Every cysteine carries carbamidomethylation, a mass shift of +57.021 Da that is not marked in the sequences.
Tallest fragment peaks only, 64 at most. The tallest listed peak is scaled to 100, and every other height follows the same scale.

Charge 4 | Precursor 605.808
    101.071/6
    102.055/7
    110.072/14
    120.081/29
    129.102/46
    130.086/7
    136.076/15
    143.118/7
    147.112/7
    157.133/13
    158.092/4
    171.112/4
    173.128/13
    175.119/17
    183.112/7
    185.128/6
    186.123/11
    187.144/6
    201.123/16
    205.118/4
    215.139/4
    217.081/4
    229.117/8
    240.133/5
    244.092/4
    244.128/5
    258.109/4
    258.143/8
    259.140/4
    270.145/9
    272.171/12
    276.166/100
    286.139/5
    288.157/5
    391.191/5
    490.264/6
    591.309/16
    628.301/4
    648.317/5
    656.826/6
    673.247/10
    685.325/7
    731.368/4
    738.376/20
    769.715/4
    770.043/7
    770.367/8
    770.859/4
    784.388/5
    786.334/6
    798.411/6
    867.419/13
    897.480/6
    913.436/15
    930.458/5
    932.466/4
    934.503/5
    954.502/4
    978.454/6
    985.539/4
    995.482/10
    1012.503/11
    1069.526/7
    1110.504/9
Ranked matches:
1. LN(+0.98)GLENRVEVGKDQEFTVDTR (0.99)
PTMs: deamidation on N2 | Chemical formula: C102H166N30O38 | Calculated mass: 2419.1979 Da | From protein: Filamin-B (FLNB, O75369) | Species: Homo sapiens | Observed mass: 2419.203 Da | Order not fixed by the main ion series: L4-R7, E9-V10, G11-K12
Peak assignments: y1 (175.119), y2 (276.166), y3 (391.191), y4 (490.264), y5 (591.309), y6 (738.376), y7 (867.419), y8 (995.482), y9 (1110.504), y11 2+ (648.317), y19 3+ (731.368), y20 3+ (769.715), b2 (229.117), b3 (286.139), b7 (798.411), b8 (897.480), y1-NH3 (158.092), y2-NH3 (259.140), y8-NH3 (978.454), a2 (201.123), a3 (258.143), int GL-CO (143.118), int GL (171.112), int GK (186.123), int DT (217.081), int EN (244.092), int KD (244.128), int QE (258.109), imm Q (101.071), imm E (102.055), imm F (120.081), y20 3+ 13C (770.043)

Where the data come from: Sample source (organism): Homo sapiens. The sample: material: peripheral blood mononuclear cells; treatment: inflammatory stimulation; extract: nuclear proteins; method: Q Exactive LC-MS/MS. Peptides were produced with trypsin as the protease. Fragmentation = HCD.